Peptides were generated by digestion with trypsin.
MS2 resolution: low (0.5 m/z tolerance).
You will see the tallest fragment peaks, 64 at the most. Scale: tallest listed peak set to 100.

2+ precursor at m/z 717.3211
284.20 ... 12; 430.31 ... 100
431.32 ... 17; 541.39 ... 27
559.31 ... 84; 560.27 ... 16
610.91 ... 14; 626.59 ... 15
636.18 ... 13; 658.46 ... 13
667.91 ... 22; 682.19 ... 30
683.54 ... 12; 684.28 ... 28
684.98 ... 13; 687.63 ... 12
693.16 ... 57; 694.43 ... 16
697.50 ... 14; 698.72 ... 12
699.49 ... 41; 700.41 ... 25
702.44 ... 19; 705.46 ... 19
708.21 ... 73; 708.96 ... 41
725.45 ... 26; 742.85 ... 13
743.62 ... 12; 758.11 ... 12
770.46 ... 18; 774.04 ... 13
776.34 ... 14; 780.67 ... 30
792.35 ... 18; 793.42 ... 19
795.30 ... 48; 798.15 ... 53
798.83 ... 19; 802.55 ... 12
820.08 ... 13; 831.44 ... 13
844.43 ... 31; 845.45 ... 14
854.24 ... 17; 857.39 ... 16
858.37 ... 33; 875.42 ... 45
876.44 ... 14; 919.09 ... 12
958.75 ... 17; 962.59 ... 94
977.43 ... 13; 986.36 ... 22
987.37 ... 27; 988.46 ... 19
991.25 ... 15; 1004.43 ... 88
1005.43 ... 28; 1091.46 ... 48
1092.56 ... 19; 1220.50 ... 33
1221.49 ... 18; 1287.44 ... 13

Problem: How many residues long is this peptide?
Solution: It has 12 residues.

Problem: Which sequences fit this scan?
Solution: {"VNESC[Carbamidomethyl]EGVEPWK": "99%"}

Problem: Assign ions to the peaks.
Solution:
y3	430.31
y8	1004.43
y4	559.31
precursor-H2O(2+)	708.21
y9	1091.46
b8	875.42
y10	1220.50
b8-NH3	858.37
y7	844.43
y8 13C	1005.43
b9-NH3	987.37
y11(2+)	667.91
y9 13C	1092.56
b9-NH3 13C	988.46
y10 13C	1221.49
y3 13C	431.32
b8-H2O	857.39
y4 13C	560.27
y10(2+)	610.91
b7	776.34
y7 13C	845.45
b8 13C	876.44
b11	1287.44
y5	658.46

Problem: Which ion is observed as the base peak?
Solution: The ion y3 accounts for m/z 430.31: the last 3 residues (PWK), charge 1+.

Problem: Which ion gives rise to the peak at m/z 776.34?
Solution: m/z 776.34 corresponds to b7, i.e. the first 7 residues (VNESCEG), charge 1+.

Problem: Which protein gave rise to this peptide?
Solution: sphinganine-1-phosphate aldolase (A0A8W8JTJ1), residues 23 to 34; it is shared, with other genes numbering 2.